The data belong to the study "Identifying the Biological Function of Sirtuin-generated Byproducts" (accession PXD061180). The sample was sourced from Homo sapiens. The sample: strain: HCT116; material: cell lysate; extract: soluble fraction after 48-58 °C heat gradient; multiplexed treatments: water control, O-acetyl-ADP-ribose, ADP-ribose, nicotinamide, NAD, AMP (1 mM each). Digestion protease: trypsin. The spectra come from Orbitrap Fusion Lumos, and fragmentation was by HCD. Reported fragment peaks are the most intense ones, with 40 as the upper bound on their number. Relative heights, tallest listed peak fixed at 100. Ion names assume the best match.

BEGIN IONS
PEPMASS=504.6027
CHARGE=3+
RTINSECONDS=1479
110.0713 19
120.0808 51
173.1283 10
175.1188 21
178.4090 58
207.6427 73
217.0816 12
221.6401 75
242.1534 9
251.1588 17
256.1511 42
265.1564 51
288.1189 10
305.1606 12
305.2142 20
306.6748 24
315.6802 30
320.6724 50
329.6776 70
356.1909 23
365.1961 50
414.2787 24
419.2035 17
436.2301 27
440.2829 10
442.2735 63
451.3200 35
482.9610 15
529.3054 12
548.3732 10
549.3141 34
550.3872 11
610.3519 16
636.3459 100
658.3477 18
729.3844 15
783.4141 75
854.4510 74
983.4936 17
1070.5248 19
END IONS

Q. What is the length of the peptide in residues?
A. Its length is 10 residues.

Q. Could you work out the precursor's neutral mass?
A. 1510.786 Da; that is (m/z − 1.00728) times 3.

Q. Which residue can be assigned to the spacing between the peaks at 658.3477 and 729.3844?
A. The residue matching the gap of 71.0367 is alanine (A), residue mass 71.0371.

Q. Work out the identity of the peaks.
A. 175.1188 is y1 +R, 436.2301 is y3 +NF, 549.3141 is y4 +I, 636.3459 is y5 +S, 783.4141 is y6 +F, 854.4510 is y7 +A, 983.4936 is y8 +E, 1070.5248 is y9 +S, 442.2735 is b1 +[+304.2071]-H, 221.6401 is b1++, 529.3054 is b2 +S, 265.1564 is b2++, 658.3477 is b3 +E, 329.6776 is b3++, 729.3844 is b4 +A, 365.1961 is b4++, 305.1606 is y2-NH3, 419.2035 is y3-NH3, 256.1511 is b2-H2O++, 320.6724 is b3-H2O++, 356.1909 is b4-H2O++, 414.2787 is a1, 217.0816 is int SE, 288.1189 is int SEA, 110.0713 is H immonium, 120.0808 is F immonium, 305.2142 is cleaved tag

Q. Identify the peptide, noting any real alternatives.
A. [+304.2071]-HSEAFSINFR
How sure: 99%

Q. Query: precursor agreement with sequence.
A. Expected m/z 504.6024; deviation +0.6 ppm.

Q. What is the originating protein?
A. Alpha-1-antiproteinase (SERPINA1, P34955, Bos taurus), residues 161 to 170.

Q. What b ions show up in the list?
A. b1, b2, b3 and b4.

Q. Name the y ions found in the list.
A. y1, y3, y4, y5, y6, y7, y8 and y9.